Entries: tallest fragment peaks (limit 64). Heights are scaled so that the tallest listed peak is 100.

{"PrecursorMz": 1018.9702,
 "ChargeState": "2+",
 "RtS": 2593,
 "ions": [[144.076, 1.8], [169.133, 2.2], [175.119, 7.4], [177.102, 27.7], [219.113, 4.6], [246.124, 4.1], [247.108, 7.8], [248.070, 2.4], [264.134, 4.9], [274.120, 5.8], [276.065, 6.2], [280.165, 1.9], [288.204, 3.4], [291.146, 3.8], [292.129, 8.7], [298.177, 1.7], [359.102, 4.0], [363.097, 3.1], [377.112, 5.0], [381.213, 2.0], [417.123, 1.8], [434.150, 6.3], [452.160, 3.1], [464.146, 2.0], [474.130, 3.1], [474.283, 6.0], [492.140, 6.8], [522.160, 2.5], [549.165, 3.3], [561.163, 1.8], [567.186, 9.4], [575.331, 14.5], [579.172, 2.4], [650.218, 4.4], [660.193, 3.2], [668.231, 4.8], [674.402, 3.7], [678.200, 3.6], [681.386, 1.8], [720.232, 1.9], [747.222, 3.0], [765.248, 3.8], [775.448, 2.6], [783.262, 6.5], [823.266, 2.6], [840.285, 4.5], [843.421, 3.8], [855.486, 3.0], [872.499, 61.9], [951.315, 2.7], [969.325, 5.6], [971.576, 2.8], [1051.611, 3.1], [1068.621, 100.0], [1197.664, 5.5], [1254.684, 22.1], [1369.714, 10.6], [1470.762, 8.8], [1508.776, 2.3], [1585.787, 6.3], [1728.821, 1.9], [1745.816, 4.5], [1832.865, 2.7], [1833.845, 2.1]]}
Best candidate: [Carbamidomethyl]-FSC[Carbamidomethyl]DTDGEPVPTVTWLR - 0.80
Explained peaks:
ion	m/z
y1	175.119
a1	177.102
int. SC[Carbamidomethyl]	248.070
a2	264.134
b2-18	274.120
int. C[Carbamidomethyl]D	276.065
int. VPT-18	280.165
y2	288.204
b2	292.129
int. VPT	298.177
int. C[Carbamidomethyl]DT-18	359.102
int. SC[Carbamidomethyl]D	363.097
int. C[Carbamidomethyl]DT	377.112
b3-18	434.150
b3	452.160
int. SC[Carbamidomethyl]DT	464.146
y3	474.283
int. C[Carbamidomethyl]DTD	492.140
b4	567.186
y4	575.331
b5	668.231
y5	674.402
b6-18	765.248
y6	775.448
b6	783.262
b7	840.285
y7	872.499
b8-18	951.315
b8	969.325
y8	971.576
y9	1068.621
y10	1197.664
y11	1254.684
y12	1369.714
y13	1470.762
y14	1585.787
y15	1745.816
y16	1832.865

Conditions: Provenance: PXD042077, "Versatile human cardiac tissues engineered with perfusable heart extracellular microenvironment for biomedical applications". Sample from Sus scrofa domesticus. Sample details: material: decellularized heart extracellular matrix hydrogel. The enzyme used for digestion was trypsin. Spectra were acquired by HCD fragmentation; the instrument was Q Exactive HF.